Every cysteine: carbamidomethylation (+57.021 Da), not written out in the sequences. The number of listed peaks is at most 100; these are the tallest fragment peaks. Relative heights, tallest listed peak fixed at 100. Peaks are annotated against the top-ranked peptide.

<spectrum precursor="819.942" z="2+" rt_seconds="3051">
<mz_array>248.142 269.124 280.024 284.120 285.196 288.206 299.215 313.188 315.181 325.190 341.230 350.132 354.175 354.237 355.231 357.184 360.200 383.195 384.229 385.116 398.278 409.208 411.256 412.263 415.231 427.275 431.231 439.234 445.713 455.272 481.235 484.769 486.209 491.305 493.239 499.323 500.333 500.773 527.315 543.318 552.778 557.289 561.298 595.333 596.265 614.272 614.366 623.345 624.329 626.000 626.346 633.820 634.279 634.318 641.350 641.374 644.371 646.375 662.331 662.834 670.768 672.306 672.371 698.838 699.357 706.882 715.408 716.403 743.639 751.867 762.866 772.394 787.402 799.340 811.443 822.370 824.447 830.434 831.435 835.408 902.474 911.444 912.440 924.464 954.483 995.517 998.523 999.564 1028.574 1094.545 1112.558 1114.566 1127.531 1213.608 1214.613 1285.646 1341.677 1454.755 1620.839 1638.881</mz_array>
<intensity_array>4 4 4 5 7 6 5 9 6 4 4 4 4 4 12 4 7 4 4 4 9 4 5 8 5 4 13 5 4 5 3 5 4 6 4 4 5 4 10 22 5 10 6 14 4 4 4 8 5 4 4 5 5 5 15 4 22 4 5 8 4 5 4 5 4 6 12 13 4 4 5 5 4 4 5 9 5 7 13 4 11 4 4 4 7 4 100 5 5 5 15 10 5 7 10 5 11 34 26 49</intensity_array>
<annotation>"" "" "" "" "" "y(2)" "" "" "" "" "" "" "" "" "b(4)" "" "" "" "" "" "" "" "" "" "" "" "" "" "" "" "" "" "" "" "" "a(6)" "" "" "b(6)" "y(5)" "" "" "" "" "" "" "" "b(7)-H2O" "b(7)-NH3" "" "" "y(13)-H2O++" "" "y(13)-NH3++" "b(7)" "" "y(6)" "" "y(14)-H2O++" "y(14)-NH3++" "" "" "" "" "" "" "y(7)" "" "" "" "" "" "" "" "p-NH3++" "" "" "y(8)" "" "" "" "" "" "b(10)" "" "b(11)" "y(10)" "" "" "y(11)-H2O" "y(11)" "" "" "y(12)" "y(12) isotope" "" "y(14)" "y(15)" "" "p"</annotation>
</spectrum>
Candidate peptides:
#1 ALIGATNPADATPGTIR (99%)
Protein match: Nucleoside diphosphate kinase (NME3, A5PK70) | Position in protein: 106-122 | Neutral mass: 1637.869 Da | Order not shown by the fragments: A1-L2, P8-A9, P13-T15, I16-R17

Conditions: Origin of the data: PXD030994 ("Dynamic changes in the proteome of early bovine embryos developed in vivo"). The sample material stems from Bos taurus. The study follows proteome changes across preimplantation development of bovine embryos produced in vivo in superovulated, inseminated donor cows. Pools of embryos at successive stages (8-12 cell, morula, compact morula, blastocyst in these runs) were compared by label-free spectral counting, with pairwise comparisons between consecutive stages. Experimental condition: strain: Holstein (donor dams); material: pooled embryos; setting: developed in vivo; time: blastocyst. The sample was digested using trypsin. Spectra were acquired on timsTOF Pro.